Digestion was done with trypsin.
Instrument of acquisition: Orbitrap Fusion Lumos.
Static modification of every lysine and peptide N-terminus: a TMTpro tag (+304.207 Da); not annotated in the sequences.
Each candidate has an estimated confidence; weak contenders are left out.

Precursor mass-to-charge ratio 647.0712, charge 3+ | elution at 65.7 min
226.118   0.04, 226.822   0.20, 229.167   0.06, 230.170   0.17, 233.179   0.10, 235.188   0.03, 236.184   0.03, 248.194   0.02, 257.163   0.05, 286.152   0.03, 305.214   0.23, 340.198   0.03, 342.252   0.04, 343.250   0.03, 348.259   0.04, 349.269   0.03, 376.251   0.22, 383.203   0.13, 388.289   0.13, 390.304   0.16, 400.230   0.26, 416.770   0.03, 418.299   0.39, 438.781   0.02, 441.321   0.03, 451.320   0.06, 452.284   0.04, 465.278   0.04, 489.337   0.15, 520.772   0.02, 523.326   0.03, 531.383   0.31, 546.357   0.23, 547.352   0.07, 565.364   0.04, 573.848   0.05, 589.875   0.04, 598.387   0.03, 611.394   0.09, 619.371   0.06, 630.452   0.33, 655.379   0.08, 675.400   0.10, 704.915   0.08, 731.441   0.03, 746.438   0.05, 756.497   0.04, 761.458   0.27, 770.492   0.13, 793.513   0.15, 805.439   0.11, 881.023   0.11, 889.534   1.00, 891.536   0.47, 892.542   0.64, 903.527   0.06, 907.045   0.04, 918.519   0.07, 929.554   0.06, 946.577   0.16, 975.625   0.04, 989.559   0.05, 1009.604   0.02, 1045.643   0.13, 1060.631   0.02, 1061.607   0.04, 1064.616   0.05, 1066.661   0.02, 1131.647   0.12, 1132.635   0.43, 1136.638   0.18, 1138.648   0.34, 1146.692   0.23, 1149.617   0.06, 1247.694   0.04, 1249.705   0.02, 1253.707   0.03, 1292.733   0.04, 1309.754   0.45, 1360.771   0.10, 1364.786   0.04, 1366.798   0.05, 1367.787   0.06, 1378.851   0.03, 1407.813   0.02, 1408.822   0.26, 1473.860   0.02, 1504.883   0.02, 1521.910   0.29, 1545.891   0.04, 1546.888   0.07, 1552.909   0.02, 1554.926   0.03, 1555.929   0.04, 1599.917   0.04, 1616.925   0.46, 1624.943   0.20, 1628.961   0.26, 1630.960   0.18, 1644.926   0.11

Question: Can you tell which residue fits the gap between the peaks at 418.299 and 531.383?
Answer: The gap amounts to 113.084; the matching residue is leucine or isoleucine (L/I) at residue mass 113.084.

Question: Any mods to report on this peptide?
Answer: Negative.

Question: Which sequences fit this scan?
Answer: ILVYTVNKPQR
Assignment confidence: almost certain, 99%

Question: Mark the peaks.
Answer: y(8) (1309.754), b(1) (418.299), b(3) (630.452), b(2) (531.383), y(10) (1521.910), y(10)^2 (761.458), y(9) (1408.822), y(3) (400.230), y(7) (1146.692), cleaved tag (305.214), y(5) (946.577), a(1) (390.304), b(4) (793.513), y(3)-NH3 (383.203), b(8)^2 (770.492), y(6) (1045.643), y(9)^2 (704.915), y(8)^2 (655.379), y(5)-NH3 (929.554), y(7)^2 (573.848), y(8)-NH3 (1292.733), b(6)-H2O (975.625), y(5)-NH3^2 (465.278), y(6)^2 (523.326), y(4)^2 (416.770), y(2)-NH3 (286.152), y(10)-NH3 (1504.883)